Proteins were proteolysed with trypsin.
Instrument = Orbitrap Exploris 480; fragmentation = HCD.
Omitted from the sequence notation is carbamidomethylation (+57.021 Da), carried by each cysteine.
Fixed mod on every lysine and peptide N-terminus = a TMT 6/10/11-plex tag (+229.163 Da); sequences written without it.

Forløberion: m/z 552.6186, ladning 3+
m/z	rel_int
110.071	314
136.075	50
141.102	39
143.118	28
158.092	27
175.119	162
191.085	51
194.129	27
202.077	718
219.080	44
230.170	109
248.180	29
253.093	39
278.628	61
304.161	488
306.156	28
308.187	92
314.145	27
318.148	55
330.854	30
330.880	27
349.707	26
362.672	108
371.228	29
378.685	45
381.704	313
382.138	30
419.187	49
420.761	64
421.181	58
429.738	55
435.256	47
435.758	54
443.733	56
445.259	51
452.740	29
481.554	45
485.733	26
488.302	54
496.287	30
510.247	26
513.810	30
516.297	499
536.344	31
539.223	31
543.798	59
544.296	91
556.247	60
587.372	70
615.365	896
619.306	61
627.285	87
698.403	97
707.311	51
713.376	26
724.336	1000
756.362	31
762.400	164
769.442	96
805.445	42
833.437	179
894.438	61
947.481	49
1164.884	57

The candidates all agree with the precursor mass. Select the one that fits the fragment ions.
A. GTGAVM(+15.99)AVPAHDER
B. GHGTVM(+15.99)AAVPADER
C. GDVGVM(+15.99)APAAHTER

GTGAVM(+15.99)AVPAHDER, candidate A.

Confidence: secure, 99%
Fragment ions: {"y(6)": 724.34, "b(5)": 615.37, "b(4)": 516.30, "y(2)": 304.16, "H immonium": 110.07, "b(7)": 833.44, "b(6)": 762.40, "y(1)": 175.12, "cleaved tag": 230.17, "y(6)^2": 362.67, "b(6)-CH4SO": 698.40, "b(7)-CH4SO": 769.44, "y(5)": 627.29, "a(5)": 587.37, "y(8)": 894.44, "y(4)^2": 278.63, "y(4)": 556.25, "int PAHD": 421.18, "int AVM(+15.99)": 318.15, "a(4)": 488.30, "b(3)": 445.26, "y(6)-NH3": 707.31, "int M(+15.99)A-CO": 191.09, "y(3)": 419.19, "int M(+15.99)A": 219.08, "a(7)": 805.45, "int HD": 253.09, "y(4)-NH3": 539.22, "int HDE": 382.14, "int PAH": 306.16, "y(5)^2": 314.15, "y(1)-NH3": 158.09}